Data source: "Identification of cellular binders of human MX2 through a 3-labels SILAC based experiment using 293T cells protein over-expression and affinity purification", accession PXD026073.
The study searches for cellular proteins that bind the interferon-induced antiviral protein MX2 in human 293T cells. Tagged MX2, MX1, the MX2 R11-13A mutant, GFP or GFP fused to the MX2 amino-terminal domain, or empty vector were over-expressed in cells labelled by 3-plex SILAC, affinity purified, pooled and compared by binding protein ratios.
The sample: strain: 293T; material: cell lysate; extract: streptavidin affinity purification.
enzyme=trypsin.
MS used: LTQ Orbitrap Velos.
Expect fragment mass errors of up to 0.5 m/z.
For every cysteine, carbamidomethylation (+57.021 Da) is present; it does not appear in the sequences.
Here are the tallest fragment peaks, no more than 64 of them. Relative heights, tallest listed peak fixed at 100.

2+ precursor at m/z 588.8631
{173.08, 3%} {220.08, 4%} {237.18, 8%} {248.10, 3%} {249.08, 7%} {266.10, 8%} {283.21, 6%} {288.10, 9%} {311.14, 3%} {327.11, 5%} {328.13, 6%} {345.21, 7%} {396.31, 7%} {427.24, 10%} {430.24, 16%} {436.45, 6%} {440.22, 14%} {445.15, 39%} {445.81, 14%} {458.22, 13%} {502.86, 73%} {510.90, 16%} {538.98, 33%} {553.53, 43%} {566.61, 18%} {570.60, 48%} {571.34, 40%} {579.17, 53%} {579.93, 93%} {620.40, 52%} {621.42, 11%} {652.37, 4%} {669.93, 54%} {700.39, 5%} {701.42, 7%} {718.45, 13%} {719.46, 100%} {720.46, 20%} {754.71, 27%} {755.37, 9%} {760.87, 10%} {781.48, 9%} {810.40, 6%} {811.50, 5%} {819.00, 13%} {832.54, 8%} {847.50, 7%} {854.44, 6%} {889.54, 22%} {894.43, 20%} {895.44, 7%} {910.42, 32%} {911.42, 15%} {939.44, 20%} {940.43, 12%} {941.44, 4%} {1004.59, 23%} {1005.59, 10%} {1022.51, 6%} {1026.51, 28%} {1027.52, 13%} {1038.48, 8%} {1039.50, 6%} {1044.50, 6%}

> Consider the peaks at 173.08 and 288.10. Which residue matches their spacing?
A gap of 115.02 fits aspartate (D), residue mass 115.03.

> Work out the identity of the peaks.
mz,ion
283.21,y2 +K[Label:2H(4)]K[Label:2H(4)]
396.31,y3 +L
620.40,y5 +SH
719.46,y6 +V
832.54,y7 +I
889.54,y8 +G
445.15,y8++
1004.59,y9 +D
502.86,y9++
173.08,b2 +TA
288.10,b3 +D
345.21,b4 +G
458.22,b5 +I
781.48,b8 +VSH
894.43,b9 +L
1026.51,b10 +K[Label:2H(4)]
266.10,y2-NH3
701.42,y6-H2O
327.11,b4-H2O
328.13,b4-NH3
440.22,b5-H2O
579.93,precursor-H2O++
621.42,y5 iso1
720.46,y6 iso1
895.44,b9 iso1
1005.59,y9 iso1
1027.52,b10 iso1

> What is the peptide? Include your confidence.
TADGIVSHLK[Label:2H(4)]K[Label:2H(4)] - 99%

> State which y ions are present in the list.
y2, y3, y5, y6, y7, y8 and y9.